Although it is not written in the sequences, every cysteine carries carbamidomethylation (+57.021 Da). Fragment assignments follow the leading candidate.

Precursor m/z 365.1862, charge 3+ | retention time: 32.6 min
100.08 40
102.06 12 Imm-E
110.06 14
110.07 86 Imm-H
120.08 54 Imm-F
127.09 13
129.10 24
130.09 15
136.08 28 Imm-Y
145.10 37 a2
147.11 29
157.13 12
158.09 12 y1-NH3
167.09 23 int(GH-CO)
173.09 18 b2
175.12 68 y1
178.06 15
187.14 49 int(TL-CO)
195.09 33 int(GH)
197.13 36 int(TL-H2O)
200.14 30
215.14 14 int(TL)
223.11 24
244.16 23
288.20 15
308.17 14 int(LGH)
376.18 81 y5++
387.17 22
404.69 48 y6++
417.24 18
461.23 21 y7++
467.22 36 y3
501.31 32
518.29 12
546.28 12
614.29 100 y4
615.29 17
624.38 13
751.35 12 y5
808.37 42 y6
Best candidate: ATLGHFYER 0.99
Chemical formula: C50H72N14O14; Monoisotopic mass: 1092.5352 Da; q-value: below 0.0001; Source protein: Inositol 1,4,5-trisphosphate receptor-interacting protein (ITPRIP, Q8IWB1); Location: 140-148; Organism: Homo sapiens; Neutral mass: 1092.537 Da

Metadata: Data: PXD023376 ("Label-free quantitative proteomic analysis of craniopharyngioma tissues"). Organism: Homo sapiens. Sample conditions: material: tumor tissue; clinical group: adamantinomatous craniopharyngioma. The proteins underwent trypsin digestion. Mass spectrometer: Q Exactive Plus. Fragmentation method: HCD.